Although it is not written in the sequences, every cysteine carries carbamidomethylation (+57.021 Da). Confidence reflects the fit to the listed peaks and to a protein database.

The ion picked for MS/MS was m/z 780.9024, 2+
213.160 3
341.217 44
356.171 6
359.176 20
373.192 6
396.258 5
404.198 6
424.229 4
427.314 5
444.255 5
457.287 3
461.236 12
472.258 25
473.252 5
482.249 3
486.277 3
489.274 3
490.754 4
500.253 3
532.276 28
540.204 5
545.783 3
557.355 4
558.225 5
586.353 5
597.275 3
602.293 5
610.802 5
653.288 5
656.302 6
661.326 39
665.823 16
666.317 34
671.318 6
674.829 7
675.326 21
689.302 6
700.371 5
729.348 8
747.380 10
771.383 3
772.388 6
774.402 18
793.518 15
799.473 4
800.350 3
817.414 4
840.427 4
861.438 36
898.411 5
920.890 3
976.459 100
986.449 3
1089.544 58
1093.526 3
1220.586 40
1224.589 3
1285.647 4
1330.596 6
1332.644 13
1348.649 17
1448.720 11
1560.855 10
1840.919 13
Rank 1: IVQMIDSLEAGGAEK
Confidence: almost certain
Formula: C66H113N17O24S; Monoisotopic mass: 1559.7865 Da; Matched intensity: 68%; Cleavages seen: 10 of 14; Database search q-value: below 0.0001; Order taken from the database: I1-V2, G11-A13, E14-K15
Fragment assignments: 461.236 -> y5, 532.276 -> y6, 661.326 -> y7, 774.402 -> y8, 861.438 -> y9, 976.459 -> y10, 1089.544 -> y11, 1220.586 -> y12, 610.802 -> y12++, 1348.649 -> y13, 674.829 -> y13++, 213.160 -> b2, 341.217 -> b3, 472.258 -> b4, 700.371 -> b6, 1285.647 -> b13, 602.293 -> y12-NH3++, 665.823 -> y13-H2O++, 666.317 -> y13-NH3++, 772.388 -> p-NH3++, 359.176 -> VQM internal, 373.192 -> QMI internal

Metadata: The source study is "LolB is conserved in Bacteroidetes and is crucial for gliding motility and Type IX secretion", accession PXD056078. Sample organism: Flavobacterium johnsoniae. The peptides result from digestion with trypsin. Acquisition was done on timsTOF Pro.